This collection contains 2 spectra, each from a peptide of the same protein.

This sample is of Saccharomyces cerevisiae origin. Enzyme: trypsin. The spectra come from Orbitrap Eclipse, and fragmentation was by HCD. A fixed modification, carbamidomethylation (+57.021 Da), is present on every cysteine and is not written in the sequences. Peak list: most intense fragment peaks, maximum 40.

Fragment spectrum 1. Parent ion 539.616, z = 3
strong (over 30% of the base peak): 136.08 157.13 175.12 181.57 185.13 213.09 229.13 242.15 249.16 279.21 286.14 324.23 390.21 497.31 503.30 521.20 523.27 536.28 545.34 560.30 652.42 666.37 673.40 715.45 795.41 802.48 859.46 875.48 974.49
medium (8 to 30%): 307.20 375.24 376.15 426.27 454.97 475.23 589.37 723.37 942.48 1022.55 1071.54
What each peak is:
ion	m/z
y1 +R	175.12
y3 +TN	390.21
y4 +I	503.30
y5 +K[Acetyl]	673.40
y7 +DA	859.46
y8 +D	974.49
y9 +P	1071.54
y9++	536.28
b3 +ADV	286.14
Best hit: ADVLFPDDAK[Acetyl]ITNR
Certainty: 99%

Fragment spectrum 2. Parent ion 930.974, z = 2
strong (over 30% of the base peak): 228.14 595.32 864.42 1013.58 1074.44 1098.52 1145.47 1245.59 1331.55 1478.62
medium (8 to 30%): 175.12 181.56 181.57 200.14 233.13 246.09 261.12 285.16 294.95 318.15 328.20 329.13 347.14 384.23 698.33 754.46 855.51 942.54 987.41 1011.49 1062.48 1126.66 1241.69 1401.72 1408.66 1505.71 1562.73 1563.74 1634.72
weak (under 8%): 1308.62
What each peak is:
ion	m/z
y1 +R	175.12
y7	754.46
y8 +T	855.51
y9 +S	942.54
y10 +A	1013.58
y11 +I	1126.66
y12 +D	1241.69
y13 +C	1401.72
b2 +MN	246.09
b3 +T	347.14
b3-H2O	329.13
Best hit: MNTLCDIASTPLANIAR
Certainty: 99%

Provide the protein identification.
Probable ATP-dependent RNA helicase DHR1 (ECM16, Q04217).

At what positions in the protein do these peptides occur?
ADVLFPDDAKITNR (1096-1109), MNTLCDIASTPLANIAR (1167-1183).

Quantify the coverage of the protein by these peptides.
The covered part amounts to 31 of 1267 residues (2%).